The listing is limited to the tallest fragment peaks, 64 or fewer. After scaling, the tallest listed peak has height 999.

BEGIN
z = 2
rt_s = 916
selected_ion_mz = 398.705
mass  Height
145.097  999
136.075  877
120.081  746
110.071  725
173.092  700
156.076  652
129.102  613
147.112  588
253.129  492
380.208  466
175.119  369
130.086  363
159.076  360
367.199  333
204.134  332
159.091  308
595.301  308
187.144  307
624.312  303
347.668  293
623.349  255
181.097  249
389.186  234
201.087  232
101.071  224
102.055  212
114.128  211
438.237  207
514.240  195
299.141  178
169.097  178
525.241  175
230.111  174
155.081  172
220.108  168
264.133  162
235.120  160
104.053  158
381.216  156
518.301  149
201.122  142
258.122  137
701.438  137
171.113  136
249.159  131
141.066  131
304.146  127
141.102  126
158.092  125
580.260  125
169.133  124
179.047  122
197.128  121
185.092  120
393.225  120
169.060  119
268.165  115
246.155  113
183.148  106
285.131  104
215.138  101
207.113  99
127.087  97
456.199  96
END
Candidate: TAWAYGK
How sure: 99%
Other contenders: none
Mods: none
Chemical formula: C38H53N9O10
Monoisotopic mass: 795.3915 Da
Observed mass: 795.395 Da
Assigned peaks:
y1-H2O: 129.102
y1-NH3: 130.086
immonium Y: 136.075
a2: 145.097
y1: 147.112
b2-H2O: 155.081
immonium W: 159.091
b2: 173.092
y2: 204.134
y5-NH3++: 304.146
y3: 367.199
y4: 438.237
y5: 624.312

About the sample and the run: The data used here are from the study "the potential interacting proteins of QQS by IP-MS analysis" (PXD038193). The sample analysed here came from Arabidopsis thaliana. Digestion was done with trypsin. Which instrument and fragmentation? LTQ and HCD.